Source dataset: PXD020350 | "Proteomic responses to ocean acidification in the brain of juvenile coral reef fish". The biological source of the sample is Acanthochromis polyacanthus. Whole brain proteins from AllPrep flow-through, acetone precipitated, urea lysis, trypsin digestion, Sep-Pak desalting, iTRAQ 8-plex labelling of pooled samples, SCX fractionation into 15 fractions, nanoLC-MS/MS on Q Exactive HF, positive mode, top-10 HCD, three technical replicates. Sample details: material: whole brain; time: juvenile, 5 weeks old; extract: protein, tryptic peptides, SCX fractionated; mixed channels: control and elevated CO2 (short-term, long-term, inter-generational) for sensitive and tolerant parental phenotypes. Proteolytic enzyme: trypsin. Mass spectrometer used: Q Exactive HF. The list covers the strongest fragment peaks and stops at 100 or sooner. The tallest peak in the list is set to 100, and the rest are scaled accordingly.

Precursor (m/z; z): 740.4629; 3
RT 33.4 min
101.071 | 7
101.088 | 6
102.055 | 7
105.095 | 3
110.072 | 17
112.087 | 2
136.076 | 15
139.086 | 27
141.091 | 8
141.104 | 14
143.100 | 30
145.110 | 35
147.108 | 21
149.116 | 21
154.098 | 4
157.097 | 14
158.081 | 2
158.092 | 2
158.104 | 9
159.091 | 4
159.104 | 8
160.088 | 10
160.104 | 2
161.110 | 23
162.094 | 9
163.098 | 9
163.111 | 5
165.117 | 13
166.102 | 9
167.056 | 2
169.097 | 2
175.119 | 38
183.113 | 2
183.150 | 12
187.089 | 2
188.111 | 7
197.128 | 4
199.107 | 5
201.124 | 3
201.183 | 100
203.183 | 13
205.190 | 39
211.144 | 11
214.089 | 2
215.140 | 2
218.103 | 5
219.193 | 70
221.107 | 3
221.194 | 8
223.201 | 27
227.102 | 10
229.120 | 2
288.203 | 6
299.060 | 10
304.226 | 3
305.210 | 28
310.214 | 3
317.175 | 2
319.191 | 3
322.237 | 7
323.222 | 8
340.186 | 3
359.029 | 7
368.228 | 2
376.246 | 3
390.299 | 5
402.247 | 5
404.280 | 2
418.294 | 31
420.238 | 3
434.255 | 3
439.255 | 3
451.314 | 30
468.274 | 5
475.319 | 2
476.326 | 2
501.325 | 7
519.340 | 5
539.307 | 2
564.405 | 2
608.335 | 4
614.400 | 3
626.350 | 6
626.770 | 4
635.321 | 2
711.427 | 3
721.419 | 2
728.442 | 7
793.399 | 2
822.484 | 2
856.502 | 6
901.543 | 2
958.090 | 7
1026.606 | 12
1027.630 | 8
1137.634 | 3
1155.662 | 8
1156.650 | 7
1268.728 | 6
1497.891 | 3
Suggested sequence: [iTRAQ8plex]-ITK[iTRAQ8plex]IEGLQNLVNLR, probability 0.99
Modified residues: an iTRAQ 8-plex tag on the N-terminus and an iTRAQ 8-plex tag on K3; Chemical formula: C85[13C]14H175N27[15N]2O27; Monoisotopic mass: 2218.3623 Da; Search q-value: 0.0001; From protein: Protein phosphatase 1 regulatory subunit 7 (A0A3Q1GTM3); Organism: Acanthochromis polyacanthus; Measured neutral mass: 2218.367 Da
Peak identities:
m/z 175.119: y1
m/z 288.203: y2
m/z 402.247: y3
m/z 614.400: y5
m/z 728.442: y6
m/z 856.502: y7
m/z 1026.606: y9
m/z 1155.662: y10
m/z 1268.728: y11
m/z 901.543: y13 2+
m/z 418.294: b1
m/z 519.340: b2
m/z 476.326: b3 2+
m/z 158.092: y1-NH3
m/z 420.238: y7-NH3 2+
m/z 1137.634: y10-H2O
m/z 626.350: y11-NH3 2+
m/z 958.090: b12-NH3 2+
m/z 390.299: a1
m/z 101.071: imm(Q)
m/z 102.055: imm(E)
m/z 112.087: imm(R-NH3)